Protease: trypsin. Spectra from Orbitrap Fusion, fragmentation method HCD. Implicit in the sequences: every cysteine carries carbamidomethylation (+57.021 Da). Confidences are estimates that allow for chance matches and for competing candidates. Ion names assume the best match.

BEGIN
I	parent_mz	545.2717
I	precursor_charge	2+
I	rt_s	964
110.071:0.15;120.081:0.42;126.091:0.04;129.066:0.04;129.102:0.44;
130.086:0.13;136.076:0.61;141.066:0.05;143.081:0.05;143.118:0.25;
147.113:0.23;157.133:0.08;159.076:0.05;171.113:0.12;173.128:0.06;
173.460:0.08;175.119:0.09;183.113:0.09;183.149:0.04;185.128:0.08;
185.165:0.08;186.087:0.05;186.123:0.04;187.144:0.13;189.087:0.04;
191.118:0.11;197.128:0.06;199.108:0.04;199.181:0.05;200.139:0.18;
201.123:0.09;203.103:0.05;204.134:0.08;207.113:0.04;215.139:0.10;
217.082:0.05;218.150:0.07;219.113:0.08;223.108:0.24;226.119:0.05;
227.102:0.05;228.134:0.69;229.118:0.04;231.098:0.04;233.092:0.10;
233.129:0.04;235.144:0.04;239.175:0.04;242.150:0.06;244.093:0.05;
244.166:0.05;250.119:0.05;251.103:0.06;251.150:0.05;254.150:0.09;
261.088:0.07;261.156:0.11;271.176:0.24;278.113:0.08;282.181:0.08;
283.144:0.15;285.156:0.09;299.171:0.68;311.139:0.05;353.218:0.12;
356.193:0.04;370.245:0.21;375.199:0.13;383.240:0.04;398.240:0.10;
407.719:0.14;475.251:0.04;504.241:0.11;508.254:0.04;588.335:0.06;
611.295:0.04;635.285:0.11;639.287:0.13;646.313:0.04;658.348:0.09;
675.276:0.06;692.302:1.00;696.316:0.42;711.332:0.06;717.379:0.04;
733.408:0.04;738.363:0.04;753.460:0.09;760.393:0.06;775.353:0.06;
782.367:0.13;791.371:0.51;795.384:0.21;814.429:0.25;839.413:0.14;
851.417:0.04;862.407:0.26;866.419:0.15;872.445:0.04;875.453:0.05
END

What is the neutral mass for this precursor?
1088.529 Da, where the mass equals 2 times (m/z − 1.00728).

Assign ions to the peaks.
  129.102 y1-H2O
  130.086 y1-NH3
  147.113 y1
  200.139 a3
  228.134 b3
  242.150 int GLA
  261.156 y2
  271.176 a4
  299.171 b4
  370.245 a5
  375.199 y3
  398.240 b5
  504.241 y4
  635.285 y5
  675.276 y6-NH3
  692.302 y6
  791.371 y7
  862.407 y8

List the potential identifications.
- GGLAVGMENNK, probability 99%

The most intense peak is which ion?
m/z 692.302 corresponds to y6, i.e. the last 6 residues (GMENNK), charge 1+.

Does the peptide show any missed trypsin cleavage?
No missed sites.

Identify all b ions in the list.
b3, b4 and b5.